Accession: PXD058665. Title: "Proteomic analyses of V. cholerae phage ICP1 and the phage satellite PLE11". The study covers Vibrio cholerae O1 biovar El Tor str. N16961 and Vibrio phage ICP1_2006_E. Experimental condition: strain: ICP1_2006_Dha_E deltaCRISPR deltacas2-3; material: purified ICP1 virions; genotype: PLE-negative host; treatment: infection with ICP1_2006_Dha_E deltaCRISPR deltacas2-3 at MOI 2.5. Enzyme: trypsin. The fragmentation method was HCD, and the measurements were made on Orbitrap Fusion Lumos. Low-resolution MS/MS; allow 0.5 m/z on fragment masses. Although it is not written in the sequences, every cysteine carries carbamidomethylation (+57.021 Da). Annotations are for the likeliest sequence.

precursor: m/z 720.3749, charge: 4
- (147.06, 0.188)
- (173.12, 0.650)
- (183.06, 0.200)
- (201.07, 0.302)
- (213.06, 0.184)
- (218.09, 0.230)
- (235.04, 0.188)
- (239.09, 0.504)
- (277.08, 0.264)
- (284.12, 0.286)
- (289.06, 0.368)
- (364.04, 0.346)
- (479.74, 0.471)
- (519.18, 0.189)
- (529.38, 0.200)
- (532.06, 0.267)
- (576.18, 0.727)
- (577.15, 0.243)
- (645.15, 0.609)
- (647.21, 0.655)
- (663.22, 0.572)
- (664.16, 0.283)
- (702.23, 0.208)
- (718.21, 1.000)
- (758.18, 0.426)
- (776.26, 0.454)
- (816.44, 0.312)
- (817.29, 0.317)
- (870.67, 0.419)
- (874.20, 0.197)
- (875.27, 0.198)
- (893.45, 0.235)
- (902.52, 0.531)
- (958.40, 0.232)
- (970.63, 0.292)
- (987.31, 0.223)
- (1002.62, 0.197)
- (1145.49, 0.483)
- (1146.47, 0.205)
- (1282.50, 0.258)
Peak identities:
ion	m/z
y8	718.21
y6	576.18
y7	647.21
a2	173.12
b6-H2O	645.15
b6	663.22
y19²⁺	902.52
b4²⁺	239.09
y13	1145.49
b7	776.26
y3	289.06
y9	817.29
y17²⁺	816.44
b2	201.07
b6 13C	664.16
y14	1282.50
y6 13C	577.15
y19-H2O²⁺ or y27³⁺	893.45
b9-H2O	958.40
y2	218.09
y13 13C	1146.47
b2-H2O	183.06
b8	875.27
y21²⁺	1002.62
y5	519.18
y1	147.06
Proposed sequence: LSM[Oxidation]ESVLVTVTATM[Oxidation]THGSALVAAGTEAAK
Reliability: 98%
Mods: oxidation on M3 and oxidation on M14 | Formula: C121H208N32O44S2 | Theoretical neutral mass: 2877.4464 Da | Protein match: Uncharacterized protein ORF123 (ORF123, F1D1E6) | Position in protein: 18-46 | Order taken from the database: L1-S2, M3-E4, S5-V6, T9-V10, T11-A12, T13-T15, G17-L20, T25-E26